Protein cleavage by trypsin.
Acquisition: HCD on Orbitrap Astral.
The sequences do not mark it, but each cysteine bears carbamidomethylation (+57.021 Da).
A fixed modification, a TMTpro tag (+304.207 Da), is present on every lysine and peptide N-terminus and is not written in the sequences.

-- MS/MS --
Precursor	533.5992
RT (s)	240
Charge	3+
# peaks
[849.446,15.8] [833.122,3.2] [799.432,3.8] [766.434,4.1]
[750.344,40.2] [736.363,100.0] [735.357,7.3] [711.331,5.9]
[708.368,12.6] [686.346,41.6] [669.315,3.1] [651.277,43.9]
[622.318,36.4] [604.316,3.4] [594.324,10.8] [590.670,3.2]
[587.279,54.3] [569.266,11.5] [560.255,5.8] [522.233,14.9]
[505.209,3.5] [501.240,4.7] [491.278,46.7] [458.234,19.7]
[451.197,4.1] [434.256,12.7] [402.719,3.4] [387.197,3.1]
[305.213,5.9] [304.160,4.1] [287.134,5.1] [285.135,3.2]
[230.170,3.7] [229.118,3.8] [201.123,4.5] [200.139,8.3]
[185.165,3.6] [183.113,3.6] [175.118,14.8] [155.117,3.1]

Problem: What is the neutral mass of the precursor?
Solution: The calculation (m/z − 1.00728) × 3 returns 1597.776 Da.

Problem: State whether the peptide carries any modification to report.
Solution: Yes; oxidation on M9.

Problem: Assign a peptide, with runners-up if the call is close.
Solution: EGMNIVEAM(ox)ER
Conf.: very high, 99%

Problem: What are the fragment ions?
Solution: 175.118 is y1, 201.123 is internal VE-CO, 229.118 is internal VE, 287.134 is y2-NH3, 304.160 is y2, 305.213 is tag ion, 387.197 is y3-CH4SO, 434.256 is b1, 451.197 is y3, 458.234 is y4-CH4SO, 491.278 is b2, 505.209 is y4-NH3, 522.233 is y4, 587.279 is y5-CH4SO, 594.324 is a3, 622.318 is b3, 651.277 is y5, 686.346 is y6-CH4SO, 708.368 is a4, 736.363 is b4, 750.344 is y6, 799.432 is y7-CH4SO, 849.446 is b5

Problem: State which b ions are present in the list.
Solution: b1, b2, b3, b4 and b5.

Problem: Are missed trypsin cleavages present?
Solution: None were missed.